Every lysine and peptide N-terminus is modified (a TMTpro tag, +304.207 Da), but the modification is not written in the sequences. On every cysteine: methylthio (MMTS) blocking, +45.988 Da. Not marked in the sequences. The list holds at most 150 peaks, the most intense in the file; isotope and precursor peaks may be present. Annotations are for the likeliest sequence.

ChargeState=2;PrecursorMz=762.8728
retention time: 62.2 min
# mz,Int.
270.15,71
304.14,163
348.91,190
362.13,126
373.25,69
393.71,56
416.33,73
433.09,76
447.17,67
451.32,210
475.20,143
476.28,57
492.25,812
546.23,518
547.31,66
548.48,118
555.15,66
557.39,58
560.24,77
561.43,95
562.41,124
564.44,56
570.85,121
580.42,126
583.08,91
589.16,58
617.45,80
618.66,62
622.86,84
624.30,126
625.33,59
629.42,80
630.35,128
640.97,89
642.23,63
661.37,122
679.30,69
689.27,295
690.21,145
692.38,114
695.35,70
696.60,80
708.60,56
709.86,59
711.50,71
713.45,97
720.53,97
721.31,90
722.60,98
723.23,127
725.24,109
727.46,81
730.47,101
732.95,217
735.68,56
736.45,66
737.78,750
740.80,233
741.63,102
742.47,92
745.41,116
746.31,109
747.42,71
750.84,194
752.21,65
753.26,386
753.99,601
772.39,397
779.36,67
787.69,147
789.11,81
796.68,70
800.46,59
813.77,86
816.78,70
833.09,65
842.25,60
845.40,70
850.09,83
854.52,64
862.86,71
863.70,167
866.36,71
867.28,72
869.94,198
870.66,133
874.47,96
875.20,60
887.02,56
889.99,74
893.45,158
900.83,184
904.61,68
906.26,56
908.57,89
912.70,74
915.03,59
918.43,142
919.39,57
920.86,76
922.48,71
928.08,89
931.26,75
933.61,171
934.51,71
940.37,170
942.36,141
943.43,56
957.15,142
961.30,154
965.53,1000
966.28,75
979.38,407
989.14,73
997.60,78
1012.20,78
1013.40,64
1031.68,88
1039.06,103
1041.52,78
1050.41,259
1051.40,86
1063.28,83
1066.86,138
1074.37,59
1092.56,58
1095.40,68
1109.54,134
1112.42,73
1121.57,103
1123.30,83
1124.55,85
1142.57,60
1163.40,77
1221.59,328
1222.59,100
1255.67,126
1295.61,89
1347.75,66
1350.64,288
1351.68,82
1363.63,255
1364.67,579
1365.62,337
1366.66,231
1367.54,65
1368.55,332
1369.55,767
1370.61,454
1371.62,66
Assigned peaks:
y2 +ER: 304.14
y4 +LE: 546.23
y6 +PE: 772.39
y7^2 +E: 451.32
y8 +C: 1050.41
y9 +I: 1163.40
b1 +G: 362.13
b2 +I: 475.20
b3 +C: 624.30
b4 +E: 753.26
b6 +PE: 979.38
b7 +L: 1092.56
b8 +E: 1221.59
b9 +E: 1350.64
prec-H2O^2: 753.99
b2 iso1: 476.28
y4 iso1: 547.31
b3 iso1: 625.33
y8 iso1: 1051.40
b8 iso1: 1222.59
b9 iso1: 1351.68
First choice: GICEPELEER
Confidence: almost certain
Modifications: only the fixed ones
Theoretical neutral mass: 1523.7285 Da
From protein: NEDD4-binding protein 1 (N4BP1, O75113)
Neutral mass: 1523.731 Da
Order not shown by the fragments: P5-E6

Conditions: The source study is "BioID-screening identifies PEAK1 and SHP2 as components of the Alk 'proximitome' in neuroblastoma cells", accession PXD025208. Sampled organism(s): Homo sapiens. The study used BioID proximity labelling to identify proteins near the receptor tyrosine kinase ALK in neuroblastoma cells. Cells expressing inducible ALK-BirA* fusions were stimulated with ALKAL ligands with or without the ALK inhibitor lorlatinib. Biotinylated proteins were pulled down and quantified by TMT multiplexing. Sample conditions: strain: neuroblastoma cell line expressing inducible ALK-BirA*; material: cells; extract: streptavidin pull-down of biotinylated proteins. Digestion: trypsin. The fragmentation method was CID, and the measurements were made on Orbitrap Fusion Lumos. Low-resolution MS/MS; allow 0.5 m/z on fragment masses.